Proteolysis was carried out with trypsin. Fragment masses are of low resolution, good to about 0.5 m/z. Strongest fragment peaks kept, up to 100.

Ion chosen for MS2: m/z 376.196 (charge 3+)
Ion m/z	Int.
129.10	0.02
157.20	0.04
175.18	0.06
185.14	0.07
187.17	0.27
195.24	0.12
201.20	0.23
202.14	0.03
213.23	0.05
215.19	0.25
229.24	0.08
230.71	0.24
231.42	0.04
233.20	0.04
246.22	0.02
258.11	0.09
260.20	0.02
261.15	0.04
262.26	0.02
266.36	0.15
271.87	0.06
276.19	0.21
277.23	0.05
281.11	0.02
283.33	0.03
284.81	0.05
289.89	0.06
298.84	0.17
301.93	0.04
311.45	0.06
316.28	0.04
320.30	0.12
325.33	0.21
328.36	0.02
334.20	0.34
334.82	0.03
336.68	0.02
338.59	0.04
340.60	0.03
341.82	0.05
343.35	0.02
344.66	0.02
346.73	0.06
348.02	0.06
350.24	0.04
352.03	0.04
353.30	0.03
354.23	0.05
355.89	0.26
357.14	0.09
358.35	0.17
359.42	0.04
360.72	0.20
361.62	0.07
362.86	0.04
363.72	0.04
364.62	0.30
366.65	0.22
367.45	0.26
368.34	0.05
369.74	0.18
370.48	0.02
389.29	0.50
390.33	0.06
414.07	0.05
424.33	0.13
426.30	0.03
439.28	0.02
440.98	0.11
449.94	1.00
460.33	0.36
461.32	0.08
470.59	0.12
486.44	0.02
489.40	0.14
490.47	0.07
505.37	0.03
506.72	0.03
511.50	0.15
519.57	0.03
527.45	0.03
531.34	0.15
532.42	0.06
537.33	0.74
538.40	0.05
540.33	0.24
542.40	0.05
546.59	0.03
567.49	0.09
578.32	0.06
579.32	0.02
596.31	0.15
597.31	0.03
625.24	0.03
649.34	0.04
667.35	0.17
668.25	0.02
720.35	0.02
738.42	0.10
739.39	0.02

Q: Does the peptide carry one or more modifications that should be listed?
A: No reportable modification.

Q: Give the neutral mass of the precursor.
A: By the relation M = (m/z − 1.00728) × 3, M is 1125.566 Da.

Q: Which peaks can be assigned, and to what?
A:
195.24	y3^2
201.20	a2
229.24	b2
230.71	y4^2
266.36	y5^2
276.19	y2
298.84	b5^2
325.33	b6-H2O^2
334.20	b6^2
360.72	b7-H2O^2
369.74	b7^2
389.29	y3
390.33	y3+i
449.94	y8^2
460.33	y4
461.32	y4+i
531.34	y5
532.42	y5+i
596.31	b5
597.31	b5+i
667.35	b6
668.25	b6+i
738.42	b7
739.39	b7+i

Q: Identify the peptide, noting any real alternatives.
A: DIHTEAAIEK (99%)